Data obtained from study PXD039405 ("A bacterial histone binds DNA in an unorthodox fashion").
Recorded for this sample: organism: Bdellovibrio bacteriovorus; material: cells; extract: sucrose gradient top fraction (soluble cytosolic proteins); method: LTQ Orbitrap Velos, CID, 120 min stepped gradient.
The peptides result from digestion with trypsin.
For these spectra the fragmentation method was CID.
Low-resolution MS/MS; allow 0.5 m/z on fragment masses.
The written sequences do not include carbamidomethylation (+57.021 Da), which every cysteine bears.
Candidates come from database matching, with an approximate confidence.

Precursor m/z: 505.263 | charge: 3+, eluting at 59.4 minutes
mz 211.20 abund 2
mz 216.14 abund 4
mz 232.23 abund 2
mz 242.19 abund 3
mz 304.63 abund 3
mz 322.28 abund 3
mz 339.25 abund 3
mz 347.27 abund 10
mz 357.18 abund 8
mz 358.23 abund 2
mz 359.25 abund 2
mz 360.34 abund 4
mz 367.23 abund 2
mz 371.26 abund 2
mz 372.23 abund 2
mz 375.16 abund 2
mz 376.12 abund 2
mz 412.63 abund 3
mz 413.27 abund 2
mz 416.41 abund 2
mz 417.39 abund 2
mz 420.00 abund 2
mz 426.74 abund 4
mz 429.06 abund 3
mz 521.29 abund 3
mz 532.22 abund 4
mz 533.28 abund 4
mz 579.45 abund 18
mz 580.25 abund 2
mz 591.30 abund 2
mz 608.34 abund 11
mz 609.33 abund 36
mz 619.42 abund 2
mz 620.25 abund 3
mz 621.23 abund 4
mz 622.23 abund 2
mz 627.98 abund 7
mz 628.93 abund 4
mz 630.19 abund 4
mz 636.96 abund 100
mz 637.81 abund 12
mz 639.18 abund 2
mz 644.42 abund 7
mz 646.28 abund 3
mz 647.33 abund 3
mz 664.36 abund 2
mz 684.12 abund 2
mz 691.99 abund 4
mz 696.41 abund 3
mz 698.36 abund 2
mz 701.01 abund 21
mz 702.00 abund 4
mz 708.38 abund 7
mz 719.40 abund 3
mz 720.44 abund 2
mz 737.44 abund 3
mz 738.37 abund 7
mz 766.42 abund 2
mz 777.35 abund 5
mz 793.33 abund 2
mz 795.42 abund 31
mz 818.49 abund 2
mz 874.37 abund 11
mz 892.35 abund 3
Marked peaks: 521.29 [y4+] | 608.34 [y5+ +S] | 737.44 [y6+ +E] | 579.45 [y10++] | 636.96 [y11++ +D] | 701.01 [y12++ +K] | 242.19 [b2+ +IK] | 357.18 [b3+ +D] | 630.19 [b6+ +GES] | 777.35 [b7+ +F] | 358.23 [b3+ iso1]
Proposed peptides:
1. IKDGESFESAFRK (prob. 0.90)
PTMs: none
Molecular formula: C67H104N18O22
Calculated mass: 1512.7573 Da
Organism: Bdellovibrio bacteriovorus
Observed mass: 1512.767 Da
Residues whose order the peaks leave open: G4-S6, A10-K13